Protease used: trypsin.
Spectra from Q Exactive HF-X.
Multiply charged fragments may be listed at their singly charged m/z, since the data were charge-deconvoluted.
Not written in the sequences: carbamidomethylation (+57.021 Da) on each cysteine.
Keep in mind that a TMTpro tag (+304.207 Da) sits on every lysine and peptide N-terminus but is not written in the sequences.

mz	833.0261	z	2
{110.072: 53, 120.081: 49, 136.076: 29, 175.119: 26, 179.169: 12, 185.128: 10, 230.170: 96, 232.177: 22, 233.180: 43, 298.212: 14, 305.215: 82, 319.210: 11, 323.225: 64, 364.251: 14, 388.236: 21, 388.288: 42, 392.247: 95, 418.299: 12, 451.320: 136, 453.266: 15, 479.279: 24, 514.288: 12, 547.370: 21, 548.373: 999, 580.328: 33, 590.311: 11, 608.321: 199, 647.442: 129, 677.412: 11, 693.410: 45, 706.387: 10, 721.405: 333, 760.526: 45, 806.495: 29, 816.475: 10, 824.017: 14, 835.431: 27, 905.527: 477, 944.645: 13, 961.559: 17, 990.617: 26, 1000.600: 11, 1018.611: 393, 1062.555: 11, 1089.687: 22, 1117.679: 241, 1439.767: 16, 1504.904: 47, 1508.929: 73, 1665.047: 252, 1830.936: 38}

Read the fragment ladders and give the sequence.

The precursor ion (m/z 833.0261, charge 2+) has a neutral mass of 1664.038 Da.

y ions, from the C-terminus, starting at water plus a proton (19.018):
y1 451.320: +432.302 = K(+304.21)
y2 548.373: +97.053 = P
y3 647.442: +99.069 = V
y4 760.526: +113.084 = L/I
y6 944.645: +184.119 = a gap that could be A + L/I
Subtracting the last y ion from MH+: 720.40 = a stretch of undetermined residues

b series, N-terminal end first, starting from the mass of a proton (1.007):
b1 392.247: +391.240 = S with the terminal +304.21
b2 479.279: +87.032 = S
b3 608.321: +129.042 = E
b4 721.405: +113.084 = L/I
b6 905.527: +184.122 = a gap that could be A + L/I
b7 1018.611: +113.084 = L/I
b8 1117.679: +99.068 = V
Between the last b ion and the whole peptide (MH+ - H2O): 529.36 = a gap that could be K(+304.21) + P

Result: SSEL(184.122 Da)LVPK, incomplete where a mass is shown. Each L may be isoleucine.

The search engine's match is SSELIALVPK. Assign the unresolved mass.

- IA: calculated 184.121, observed 184.122
Peptide mass: 1664.037 Da (calculated).

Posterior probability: 99%
Fragment annotation: y1 at 451.32; y2 at 548.37; y3 at 647.44; y4 at 760.53; y6 at 944.65; b1 at 392.25; b2 at 479.28; b3 at 608.32; b4 at 721.41; b6 at 905.53; b7 at 1018.61; b8 at 1117.68; b3-H2O at 590.31; b5-H2O at 816.48; b7-H2O at 1000.60; a1 at 364.25; a3 at 580.33; a4 at 693.41; a7 at 990.62; a8 at 1089.69; prec-H2O++ at 824.02; prec at 1665.05; int. IA at 185.13; int. LIA at 298.21; tag ion at 305.22